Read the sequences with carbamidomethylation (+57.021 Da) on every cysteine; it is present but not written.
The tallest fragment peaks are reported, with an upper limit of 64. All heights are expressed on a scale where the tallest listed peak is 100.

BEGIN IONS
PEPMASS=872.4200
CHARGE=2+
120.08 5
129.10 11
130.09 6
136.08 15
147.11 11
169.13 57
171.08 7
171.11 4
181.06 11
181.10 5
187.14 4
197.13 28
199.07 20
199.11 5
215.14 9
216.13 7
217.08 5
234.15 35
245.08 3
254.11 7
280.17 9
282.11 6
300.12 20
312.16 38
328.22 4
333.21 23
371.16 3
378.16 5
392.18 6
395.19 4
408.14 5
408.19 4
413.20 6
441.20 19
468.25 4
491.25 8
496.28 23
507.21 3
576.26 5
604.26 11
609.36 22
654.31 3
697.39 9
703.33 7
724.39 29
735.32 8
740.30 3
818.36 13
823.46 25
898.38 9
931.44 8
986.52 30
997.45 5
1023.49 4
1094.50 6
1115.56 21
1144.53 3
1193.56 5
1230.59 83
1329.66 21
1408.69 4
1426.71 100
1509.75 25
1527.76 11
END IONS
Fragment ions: 129.10 = y1-H2O | 130.09 = y1-NH3 | 136.08 = Y immonium | 147.11 = y1 | 169.13 = int PV-CO | 171.11 = int TP-CO | 181.10 = int TP-H2O | 197.13 = int PV | 199.07 = b2-H2O | 199.11 = int TP | 216.13 = y2-H2O | 217.08 = b2 | 234.15 = y2 | 245.08 = int DE | 300.12 = b3-H2O | 312.16 = int PVD | 333.21 = y3 | 378.16 = int YVD | 392.18 = int EYV | 408.14 = int DEY | 413.20 = int TPVD | 441.20 = int PVDE | 491.25 = int YVDL | 496.28 = y4 | 507.21 = int VDEY | 604.26 = int PVDEY | 609.36 = y5 | 703.33 = int PVDEYV | 724.39 = y6 | 740.30 = b7-H2O | 823.46 = y7 | 986.52 = y8 | 1115.56 = y9 | 1230.59 = y10 | 1329.66 = y11 | 1408.69 = y12-H2O | 1426.71 = y12 | 1509.75 = y13-H2O | 1527.76 = y13
Sequence: ESTPVDEYVDLYVSK
Confidence: 0.99
Calculated monoisotopic mass: 1742.8251 Da
Precursor mass error: +0.2 ppm
Share of listed intensity explained: 83%
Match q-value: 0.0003
Taxon: Verticillium dahliae
Precursor neutral mass: 1742.825 Da
Specificity: one end was not made by the enzyme
Residues whose order the peaks leave open: E1-S2

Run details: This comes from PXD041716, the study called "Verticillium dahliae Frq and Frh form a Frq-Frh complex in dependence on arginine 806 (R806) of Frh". Sample source (organism): Verticillium dahliae JR2. Conditions of this sample: strain: JR2; material: mycelium; medium: simulated xylem medium; time: 2 days; extract: GFP pull-down eluate. The proteins underwent trypsin digestion. Which instrument? Q Exactive HF. Charge deconvolution was applied to those fragments whose charge was readable.